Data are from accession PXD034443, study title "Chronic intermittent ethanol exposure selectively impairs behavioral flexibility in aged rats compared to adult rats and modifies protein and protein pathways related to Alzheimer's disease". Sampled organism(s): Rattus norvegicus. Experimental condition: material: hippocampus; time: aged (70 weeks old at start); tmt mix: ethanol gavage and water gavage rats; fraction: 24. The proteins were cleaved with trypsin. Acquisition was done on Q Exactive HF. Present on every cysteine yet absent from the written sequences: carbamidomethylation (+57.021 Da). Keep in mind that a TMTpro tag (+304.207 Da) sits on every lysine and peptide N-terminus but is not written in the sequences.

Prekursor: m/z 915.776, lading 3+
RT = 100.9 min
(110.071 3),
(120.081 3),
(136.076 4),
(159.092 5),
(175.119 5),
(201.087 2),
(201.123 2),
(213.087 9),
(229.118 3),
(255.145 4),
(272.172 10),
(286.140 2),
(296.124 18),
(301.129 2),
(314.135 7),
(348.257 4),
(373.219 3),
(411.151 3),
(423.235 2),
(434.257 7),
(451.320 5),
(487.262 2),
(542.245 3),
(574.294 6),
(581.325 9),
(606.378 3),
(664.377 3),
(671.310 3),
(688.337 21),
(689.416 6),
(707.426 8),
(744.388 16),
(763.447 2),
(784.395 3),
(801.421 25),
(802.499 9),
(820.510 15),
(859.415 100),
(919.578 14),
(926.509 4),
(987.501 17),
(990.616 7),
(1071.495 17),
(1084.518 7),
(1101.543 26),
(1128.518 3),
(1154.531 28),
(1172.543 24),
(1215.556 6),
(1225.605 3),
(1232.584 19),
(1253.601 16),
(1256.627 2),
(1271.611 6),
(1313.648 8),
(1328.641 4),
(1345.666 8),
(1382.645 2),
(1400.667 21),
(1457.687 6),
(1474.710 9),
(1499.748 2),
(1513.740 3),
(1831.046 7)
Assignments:
120.081 imm(F)
136.076 imm(Y)
159.092 imm(W)
175.119 y1
201.123 TV internal
213.087 DP internal
229.118 VE internal
255.145 y2-NH3
272.172 y2
296.124 PDT-H2O internal
301.129 NW internal
314.135 PDT internal
373.219 y3
434.257 b1
487.262 y4
542.245 PDTVE internal
574.294 y5
581.325 b2
671.310 y6-NH3
688.337 y6
744.388 b3
784.395 y7-NH3
801.421 y7
859.415 b4
987.501 y8
1071.495 b6
1084.518 y9-NH3
1101.543 y9
1154.531 b7-H2O
1172.543 b7
1215.556 y10-NH3
1232.584 y10
1253.601 b8-H2O
1271.611 b8
1328.641 y11-NH3
1345.666 y11
1382.645 b9-H2O
1457.687 y12-NH3
1474.710 y12
1513.740 b10
ID: EFYDPDTVELMNWINSNTPR
Estimated probability: 99%
Modified residues: only the fixed ones | Explained intensity: 77% | Cleavages seen: 18 of 19 | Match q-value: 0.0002 | From protein: Dpy-19 like C-mannosyltransferase 3 (Dpy19l3, D4A9G5) | Location: 553-572 | Neutral mass: 2744.306 Da
Apparently also in the isolation window: STITIVAEEVSGTNDYVQLTFR, 3+, precursor 916.49. Ions: y3 423.235, b3 606.378, y5 664.377, b4 707.426, y6 763.447, b5 820.510, b6 919.578, y7 926.509, b7 990.616, y10 1256.627, y11 1313.648, y13 1499.748